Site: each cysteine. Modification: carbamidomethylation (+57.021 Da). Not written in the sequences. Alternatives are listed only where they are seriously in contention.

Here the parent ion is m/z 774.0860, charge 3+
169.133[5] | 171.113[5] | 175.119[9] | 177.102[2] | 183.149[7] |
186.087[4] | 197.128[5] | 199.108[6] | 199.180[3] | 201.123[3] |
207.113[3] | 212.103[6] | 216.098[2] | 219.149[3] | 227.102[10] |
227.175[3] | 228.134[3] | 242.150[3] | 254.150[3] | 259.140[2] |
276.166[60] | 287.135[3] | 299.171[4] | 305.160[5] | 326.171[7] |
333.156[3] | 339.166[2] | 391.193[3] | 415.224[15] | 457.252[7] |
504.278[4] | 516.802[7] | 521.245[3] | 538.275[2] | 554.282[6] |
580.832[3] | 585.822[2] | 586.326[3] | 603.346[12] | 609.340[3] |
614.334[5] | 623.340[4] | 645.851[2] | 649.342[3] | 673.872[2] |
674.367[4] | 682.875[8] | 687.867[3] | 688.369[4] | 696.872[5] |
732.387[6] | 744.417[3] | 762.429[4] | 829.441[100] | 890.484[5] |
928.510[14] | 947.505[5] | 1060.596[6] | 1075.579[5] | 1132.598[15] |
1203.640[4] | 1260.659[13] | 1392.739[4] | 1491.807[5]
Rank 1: GTAGPHKIQGIGAGFVPEVLDTR (confident, 99%)
Modified residues: none; Molecular formula: C103H166N30O31; Bond coverage: 18 of 22; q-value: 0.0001; Taxon: Roseburia intestinalis; Order not shown by the fragments: G1-G4, P5-H6
Peak labels:
internal-VP-CO	169.133
internal-GI	171.113
y1	175.119
internal-QG	186.087
internal-VP	197.128
internal-PE-CO	199.108
b3-H2O	212.103
internal-PE	227.102
internal-GIG	228.134
internal-IQ	242.150
y2-NH3	259.140
y2	276.166
b4	287.135
internal-IQG	299.171
internal-VPE	326.171
internal-GAGF	333.156
y3	391.193
y7(2+)	415.224
y4	504.278
b6	521.245
internal-PEVLD	554.282
b13-H2O(2+)	585.822
b13-H2O(2+)+i	586.326
y5	603.346
b14-H2O(2+)	614.334
b14(2+)	623.340
b7	649.342
b15-H2O(2+)	687.867
b15-H2O(2+)+i	688.369
b15(2+)	696.872
y6	732.387
b8-H2O	744.417
b8	762.429
y7	829.441
b9	890.484
y8	928.510
b10	947.505
b11	1060.596
y9	1075.579
y10	1132.598
y11	1203.640
y12	1260.659
b15	1392.739
b16	1491.807

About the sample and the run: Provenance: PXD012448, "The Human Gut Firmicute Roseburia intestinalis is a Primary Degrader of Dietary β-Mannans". The sample comes from Roseburia intestinalis L1-82. Protein cleavage by trypsin. MS2 spectra: HCD, acquired on Q Exactive.